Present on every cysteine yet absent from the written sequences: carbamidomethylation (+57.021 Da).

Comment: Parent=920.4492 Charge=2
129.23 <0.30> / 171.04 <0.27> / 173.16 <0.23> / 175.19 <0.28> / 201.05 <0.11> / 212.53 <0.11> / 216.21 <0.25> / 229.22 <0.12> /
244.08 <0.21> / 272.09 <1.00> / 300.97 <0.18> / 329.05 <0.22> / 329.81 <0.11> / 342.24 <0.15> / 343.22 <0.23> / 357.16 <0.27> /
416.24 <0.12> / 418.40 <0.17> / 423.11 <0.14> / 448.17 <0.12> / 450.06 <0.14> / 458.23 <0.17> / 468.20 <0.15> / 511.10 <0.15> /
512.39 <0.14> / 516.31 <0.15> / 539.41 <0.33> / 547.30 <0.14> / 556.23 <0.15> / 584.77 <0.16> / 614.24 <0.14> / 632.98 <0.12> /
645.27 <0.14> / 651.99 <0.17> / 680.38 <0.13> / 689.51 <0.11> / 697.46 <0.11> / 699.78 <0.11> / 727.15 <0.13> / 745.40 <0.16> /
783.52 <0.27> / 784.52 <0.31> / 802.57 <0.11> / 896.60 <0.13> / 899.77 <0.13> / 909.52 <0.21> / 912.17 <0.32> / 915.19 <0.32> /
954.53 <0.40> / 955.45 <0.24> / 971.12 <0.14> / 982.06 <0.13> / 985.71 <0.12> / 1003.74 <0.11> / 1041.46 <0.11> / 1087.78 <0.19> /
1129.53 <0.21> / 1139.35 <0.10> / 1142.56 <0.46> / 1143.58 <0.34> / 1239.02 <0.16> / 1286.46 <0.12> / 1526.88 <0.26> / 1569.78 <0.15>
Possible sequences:
  GADIIDLGMGNPDLDAPR [secure]
Calculated mass: 1838.8833 Da | Mass error: +0.3 ppm | Intensity explained: 36% | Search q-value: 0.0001
Annotation: 175.19 y1 +R, 272.09 y2 +P, 343.22 y3 +A, 458.23 y4 +D, 783.52 y7 +PDL, 954.53 y9 +GN, 1142.56 y11 +GM, 129.23 b2 +GA, 244.08 b3 +D, 357.16 b4 +I, 680.38 b7-H2O, 216.21 a3, 955.45 y9 M+1, 1143.58 y11 M+1

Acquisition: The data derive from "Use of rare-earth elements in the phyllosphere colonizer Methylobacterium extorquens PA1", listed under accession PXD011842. The sample was sourced from Methylorubrum extorquens PA1. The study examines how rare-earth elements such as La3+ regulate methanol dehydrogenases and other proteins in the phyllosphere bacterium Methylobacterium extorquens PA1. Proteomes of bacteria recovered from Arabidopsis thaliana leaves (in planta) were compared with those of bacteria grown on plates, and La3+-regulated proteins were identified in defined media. Conditions of this sample: strain: PA1; material: bacterial cells; setting: in planta (Arabidopsis thaliana phyllosphere). Digestion of the proteins employed trypsin. Instrument: Orbitrap Fusion (fragmentation by HCD). Fragment masses are of low resolution, good to about 0.5 m/z.